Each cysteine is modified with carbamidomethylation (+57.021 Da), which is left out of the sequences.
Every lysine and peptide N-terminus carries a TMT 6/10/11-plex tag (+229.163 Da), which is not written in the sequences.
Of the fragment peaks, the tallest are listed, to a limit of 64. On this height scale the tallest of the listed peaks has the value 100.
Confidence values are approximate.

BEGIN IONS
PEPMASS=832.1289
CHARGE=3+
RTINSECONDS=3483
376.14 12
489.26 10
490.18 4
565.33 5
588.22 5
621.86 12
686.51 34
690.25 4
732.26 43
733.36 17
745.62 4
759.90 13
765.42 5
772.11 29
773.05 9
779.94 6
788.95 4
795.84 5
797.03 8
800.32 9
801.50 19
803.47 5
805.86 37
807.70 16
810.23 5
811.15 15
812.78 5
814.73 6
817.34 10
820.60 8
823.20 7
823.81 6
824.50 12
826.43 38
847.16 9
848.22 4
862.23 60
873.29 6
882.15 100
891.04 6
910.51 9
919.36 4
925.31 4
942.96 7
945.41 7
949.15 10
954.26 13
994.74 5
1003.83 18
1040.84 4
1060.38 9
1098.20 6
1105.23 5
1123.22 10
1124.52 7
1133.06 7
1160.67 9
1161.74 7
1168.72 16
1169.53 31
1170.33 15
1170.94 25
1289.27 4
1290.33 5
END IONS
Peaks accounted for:
m/z 376.14: y1
m/z 489.26: y2
m/z 588.22: y3
m/z 732.26: y5
m/z 847.16: y6
m/z 1123.22: y8
m/z 862.23: y11++
m/z 919.36: y12++
m/z 772.11: b5
m/z 565.33: b6++
m/z 621.86: b7++
m/z 686.51: b8++
m/z 759.90: b9++
m/z 824.50: b10++
m/z 882.15: b11++
m/z 954.26: b13++
m/z 1003.83: b14++
m/z 1060.38: b15++
m/z 910.51: b12++ or y12-H2O++
m/z 490.18: y2 isotope
m/z 733.36: y5 isotope
m/z 773.05: b5 isotope
m/z 848.22: y6 isotope
Candidate: ANNQDKLEFEDGSVLK [99%]
Modified residues: only the fixed ones | Calculated mass: 2493.3684 Da | Matched intensity: 52% | Backbone bonds with an ion: 11 of 15 | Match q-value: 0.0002 | Precursor neutral mass: 2493.365 Da | Order not fixed by the main ion series: A1-Q4, G12-S13

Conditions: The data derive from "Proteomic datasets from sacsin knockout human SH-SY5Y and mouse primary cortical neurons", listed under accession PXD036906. Derived from Mus musculus. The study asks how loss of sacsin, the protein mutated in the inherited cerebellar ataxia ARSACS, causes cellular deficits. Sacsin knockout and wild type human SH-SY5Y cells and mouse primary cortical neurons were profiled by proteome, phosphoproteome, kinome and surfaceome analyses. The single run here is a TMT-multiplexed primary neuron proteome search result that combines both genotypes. The digest was prepared with trypsin. Method used for fragmentation: CID. Fragment m/z values are accurate only to about 0.5.